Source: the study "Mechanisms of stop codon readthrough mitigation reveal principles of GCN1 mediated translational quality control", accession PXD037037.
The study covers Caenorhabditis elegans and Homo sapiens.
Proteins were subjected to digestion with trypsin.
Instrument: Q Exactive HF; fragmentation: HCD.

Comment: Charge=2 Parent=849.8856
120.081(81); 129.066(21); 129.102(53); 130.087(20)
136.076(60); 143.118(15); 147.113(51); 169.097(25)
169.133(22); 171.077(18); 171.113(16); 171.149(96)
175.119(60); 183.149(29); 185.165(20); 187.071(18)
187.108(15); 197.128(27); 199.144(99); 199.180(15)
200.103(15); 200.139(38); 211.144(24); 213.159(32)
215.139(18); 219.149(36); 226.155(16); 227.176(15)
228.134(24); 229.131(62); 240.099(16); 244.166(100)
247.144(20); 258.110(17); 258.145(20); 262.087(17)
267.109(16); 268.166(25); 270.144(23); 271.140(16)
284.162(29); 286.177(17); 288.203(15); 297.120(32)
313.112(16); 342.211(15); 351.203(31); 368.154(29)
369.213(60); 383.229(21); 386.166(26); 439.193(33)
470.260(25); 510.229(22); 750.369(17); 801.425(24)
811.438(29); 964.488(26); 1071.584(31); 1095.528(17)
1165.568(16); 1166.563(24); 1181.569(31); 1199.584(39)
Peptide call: ADSGMAAMYGMAAQVPK (strong, 90%)
Elemental formula: C71H115N19O23S3; Explained intensity: 22%; Bonds covered: 7 of 16; Order not shown by the fragments: A1-D2, S3-A6, G10-V15
Fragment annotation: 129.102: y1-H2O+; 130.087: y1-NH3+; 136.076: imm. Y; 147.113: y1+; 187.071: b2+; 226.155: y2-H2O+; 244.166: y2+; 313.112: b4-H2O+; 801.425: y8+; 964.488: y9+; 1095.528: y10+; 1166.563: y11+